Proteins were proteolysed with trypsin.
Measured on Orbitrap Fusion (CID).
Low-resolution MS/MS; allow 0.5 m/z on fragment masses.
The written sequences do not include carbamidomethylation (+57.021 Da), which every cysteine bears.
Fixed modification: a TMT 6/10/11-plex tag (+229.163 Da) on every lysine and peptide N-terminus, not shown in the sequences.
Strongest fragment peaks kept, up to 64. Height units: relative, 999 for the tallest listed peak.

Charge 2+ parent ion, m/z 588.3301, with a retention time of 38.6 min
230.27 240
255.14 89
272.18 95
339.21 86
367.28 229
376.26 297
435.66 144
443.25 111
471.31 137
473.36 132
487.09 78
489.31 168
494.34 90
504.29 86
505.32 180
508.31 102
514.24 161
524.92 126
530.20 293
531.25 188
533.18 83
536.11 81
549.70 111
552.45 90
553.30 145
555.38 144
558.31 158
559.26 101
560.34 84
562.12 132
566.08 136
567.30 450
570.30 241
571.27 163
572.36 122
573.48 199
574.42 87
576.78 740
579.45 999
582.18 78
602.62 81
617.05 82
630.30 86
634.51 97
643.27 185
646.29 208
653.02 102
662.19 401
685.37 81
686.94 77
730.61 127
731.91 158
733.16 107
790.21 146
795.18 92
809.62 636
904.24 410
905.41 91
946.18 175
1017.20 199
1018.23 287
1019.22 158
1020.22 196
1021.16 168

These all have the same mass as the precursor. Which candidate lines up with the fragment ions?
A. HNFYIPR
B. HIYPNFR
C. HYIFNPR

C - HYIFNPR. Number of matched b and y ions: 4 for A, 4 for B and 9 for C.

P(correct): 0.90
Fragment matches: y2 +PR at 272.18, y4 +FN at 533.18, y5 +I at 646.29, y6 +Y at 809.62, b1 +H at 367.28, b2 +Y at 530.20, b3 +I at 643.27, b4 +F at 790.21, b5 +N at 904.24, a1 at 339.21, parent-H2O(2+) at 579.45, b5 isotope at 905.41